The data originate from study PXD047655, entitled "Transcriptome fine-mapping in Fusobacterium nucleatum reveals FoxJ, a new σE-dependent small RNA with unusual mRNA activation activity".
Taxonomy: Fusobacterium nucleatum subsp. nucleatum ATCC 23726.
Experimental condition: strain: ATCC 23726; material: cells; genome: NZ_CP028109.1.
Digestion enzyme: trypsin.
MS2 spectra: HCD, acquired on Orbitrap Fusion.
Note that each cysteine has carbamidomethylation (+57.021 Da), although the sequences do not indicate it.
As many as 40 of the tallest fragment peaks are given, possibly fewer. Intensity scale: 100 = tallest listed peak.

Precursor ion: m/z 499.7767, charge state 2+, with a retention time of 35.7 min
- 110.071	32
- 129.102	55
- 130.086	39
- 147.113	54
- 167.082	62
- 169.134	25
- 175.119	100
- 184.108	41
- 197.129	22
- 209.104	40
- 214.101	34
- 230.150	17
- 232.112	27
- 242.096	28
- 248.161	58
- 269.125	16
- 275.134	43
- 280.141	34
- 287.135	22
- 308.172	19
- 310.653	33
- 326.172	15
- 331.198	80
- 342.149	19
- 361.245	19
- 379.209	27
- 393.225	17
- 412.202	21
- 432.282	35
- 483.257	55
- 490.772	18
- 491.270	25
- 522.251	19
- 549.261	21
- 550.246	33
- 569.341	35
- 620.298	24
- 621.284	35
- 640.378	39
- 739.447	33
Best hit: QMVAHALTK (confidence 99%)
PTMs: none | Formula: C43H75N13O12S | Precursor mass error: +1.0 ppm | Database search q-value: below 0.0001 | Species: Fusobacterium nucleatum
Peaks accounted for:
110.071	immonium H
129.102	y1-H2O
130.086	y1-NH3
147.113	y1
209.104	int(AH)
230.150	y2-H2O
232.112	a2
242.096	b2-H2O
248.161	y2
275.134	b5-H2O^2
280.141	int(AHA)
308.172	int(VAH)
310.653	b6-H2O^2
342.149	b3-NH3
361.245	y3
379.209	int(VAHA)
393.225	int(AHAL)
412.202	b4-H2O
432.282	y4
490.772	precursor-H2O^2
549.261	b5-H2O
550.246	b5-NH3
569.341	y5
620.298	b6-H2O
621.284	b6-NH3
640.378	y6
739.447	y7